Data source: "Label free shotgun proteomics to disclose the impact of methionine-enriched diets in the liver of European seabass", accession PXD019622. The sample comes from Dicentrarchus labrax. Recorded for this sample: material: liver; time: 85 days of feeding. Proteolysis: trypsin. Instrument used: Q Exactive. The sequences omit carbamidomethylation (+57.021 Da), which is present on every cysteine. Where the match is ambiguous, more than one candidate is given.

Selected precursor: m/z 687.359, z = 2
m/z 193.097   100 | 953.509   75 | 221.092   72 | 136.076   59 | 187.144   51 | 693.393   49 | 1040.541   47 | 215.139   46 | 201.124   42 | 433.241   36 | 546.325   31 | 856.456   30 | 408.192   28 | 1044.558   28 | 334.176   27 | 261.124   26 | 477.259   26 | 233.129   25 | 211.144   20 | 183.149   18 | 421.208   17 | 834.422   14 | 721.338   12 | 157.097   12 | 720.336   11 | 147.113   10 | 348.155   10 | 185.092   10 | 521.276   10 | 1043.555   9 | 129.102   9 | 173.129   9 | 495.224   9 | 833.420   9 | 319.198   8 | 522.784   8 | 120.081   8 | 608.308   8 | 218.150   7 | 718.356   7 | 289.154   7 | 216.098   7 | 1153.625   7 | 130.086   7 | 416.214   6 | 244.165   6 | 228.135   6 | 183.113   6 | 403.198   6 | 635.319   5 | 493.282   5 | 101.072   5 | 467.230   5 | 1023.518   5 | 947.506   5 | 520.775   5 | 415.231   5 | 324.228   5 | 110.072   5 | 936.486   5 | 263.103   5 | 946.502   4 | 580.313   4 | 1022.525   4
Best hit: GYISPYFINTAK
Confidence in the match: high
Other possibilities: -
PTMs: none
Intensity explained: 73%
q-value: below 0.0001
Protein: 60 kDa heat shock protein, mitochondrial (hspd1, A0A8P4KN40)
Location: 222-233
Organism: Dicentrarchus labrax
Observed mass: 1372.703 Da
Order not fixed by the main ion series: G1-Y2
Interpreted peaks:
m/z 193.097   100 = a2 | 953.509   75 = y8 | 221.092   72 = b2 | 136.076   59 = Imm-Y | 187.144   51 = ? | 693.393   49 = y6 | 1040.541   47 = y9 | 215.139   46 = ? | 201.124   42 = y2-NH3 | 433.241   36 = y4 | 546.325   31 = y5 | 856.456   30 = y7 | 408.192   28 = internal-PYF | 1044.558   28 = ? | 334.176   27 = b3 | 261.124   26 = internal-PY | 477.259   26 = y8++ | 233.129   25 = internal-PY-CO | 211.144   20 = ? | 183.149   18 = ? | 421.208   17 = b4 | 834.422   14 = ? | 721.338   12 = ? | 157.097   12 = internal-SP-CO | 720.336   11 = ? | 147.113   10 = y1 | 348.155   10 = internal-SPY | 185.092   10 = internal-SP | 521.276   10 = internal-PYFI | 1043.555   9 = ? | 129.102   9 = y1-H2O | 173.129   9 = ? | 495.224   9 = internal-SPYF | 833.420   9 = ? | 319.198   8 = y3 | 522.784   8 = ? | 120.081   8 = Imm-F | 608.308   8 = ? | 218.150   7 = y2 | 718.356   7 = ? | 289.154   7 = ? | 216.098   7 = internal-NT | 1153.625   7 = y10 | 130.086   7 = y1-NH3 | 416.214   6 = y4-NH3 | 244.165   6 = ? | 228.135   6 = internal-IN | 183.113   6 = ? | 403.198   6 = b4-H2O | 635.319   5 = internal-PYFIN | 493.282   5 = ? | 101.072   5 = ? | 467.230   5 = ? | 1023.518   5 = y9-NH3 | 947.506   5 = ? | 520.775   5 = y9++ | 415.231   5 = y4-H2O | 324.228   5 = ? | 110.072   5 = ? | 936.486   5 = y8-NH3 | 263.103   5 = ? | 946.502   4 = ? | 580.313   4 = ? | 1022.525   4 = y9-H2O